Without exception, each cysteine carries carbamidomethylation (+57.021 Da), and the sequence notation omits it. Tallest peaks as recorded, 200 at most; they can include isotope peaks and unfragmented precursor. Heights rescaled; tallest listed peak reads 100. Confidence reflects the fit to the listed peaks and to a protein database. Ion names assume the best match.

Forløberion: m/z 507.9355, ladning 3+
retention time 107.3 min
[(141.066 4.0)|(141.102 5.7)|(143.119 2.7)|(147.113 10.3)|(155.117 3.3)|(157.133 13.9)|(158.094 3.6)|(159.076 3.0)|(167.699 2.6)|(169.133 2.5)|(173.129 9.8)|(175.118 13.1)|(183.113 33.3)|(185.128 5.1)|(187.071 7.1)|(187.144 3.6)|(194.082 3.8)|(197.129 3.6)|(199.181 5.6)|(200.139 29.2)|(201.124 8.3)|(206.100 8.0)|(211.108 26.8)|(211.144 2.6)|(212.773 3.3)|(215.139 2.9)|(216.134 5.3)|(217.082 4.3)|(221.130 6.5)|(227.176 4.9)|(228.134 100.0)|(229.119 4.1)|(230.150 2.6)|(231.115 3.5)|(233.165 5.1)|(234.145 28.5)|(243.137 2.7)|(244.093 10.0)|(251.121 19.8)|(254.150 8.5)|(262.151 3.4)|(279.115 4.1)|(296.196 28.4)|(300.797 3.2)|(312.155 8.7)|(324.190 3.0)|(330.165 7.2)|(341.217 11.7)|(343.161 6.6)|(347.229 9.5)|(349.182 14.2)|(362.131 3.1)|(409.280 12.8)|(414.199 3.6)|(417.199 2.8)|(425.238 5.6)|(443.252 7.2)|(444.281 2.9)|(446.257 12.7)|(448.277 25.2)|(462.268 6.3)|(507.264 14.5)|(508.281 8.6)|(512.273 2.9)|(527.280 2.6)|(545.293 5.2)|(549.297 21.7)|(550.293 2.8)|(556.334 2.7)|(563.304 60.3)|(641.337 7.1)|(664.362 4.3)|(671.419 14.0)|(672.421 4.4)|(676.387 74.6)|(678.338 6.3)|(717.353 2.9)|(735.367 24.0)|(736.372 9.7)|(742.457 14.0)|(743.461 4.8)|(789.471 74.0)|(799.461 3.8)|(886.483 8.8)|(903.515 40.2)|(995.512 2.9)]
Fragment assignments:
175.12,y1+ +R
262.15,y2+ +S
349.18,y3+ +S
462.27,y4+ +L
549.30,y5+ +S
678.34,y6+ +E
735.37,y7+ +G
995.51,y9+ +FI
185.13,b2+ +AL
527.28,b5+ +NEV
158.09,y1-NH3+
717.35,y7-H2O+
157.13,a2+
736.37,y7+ isotope
Candidate peptides:
1. ALNEVFIGESLSSR, high, 90%
Modifications: none | Formula: C66H108N18O23 | Calculated mass: 1520.7835 Da | Bonds covered: 9 of 13 | From protein: NAD kinase 2, mitochondrial (Nadk2, Q1HCL7) | Taxon: Rattus norvegicus | Observed mass: 1520.785 Da | Residues whose order the peaks leave open: A1-L2, N3-V5, F6-I7
Another precursor seems to contribute: LNILDTLSK, charge 2, m/z 508.80; its peaks: y1+ 147.11, b2+ 228.13, y2+ 234.15, b3+ 341.22, y3+ 347.23, y4+ 448.28, y5+ 563.30, y6+ 676.39, y7+ 789.47, y8+ 903.52

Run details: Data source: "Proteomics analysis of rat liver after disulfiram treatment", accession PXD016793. The sample under study is from Rattus norvegicus. Digestion: trypsin. Acquired on Q Exactive with HCD.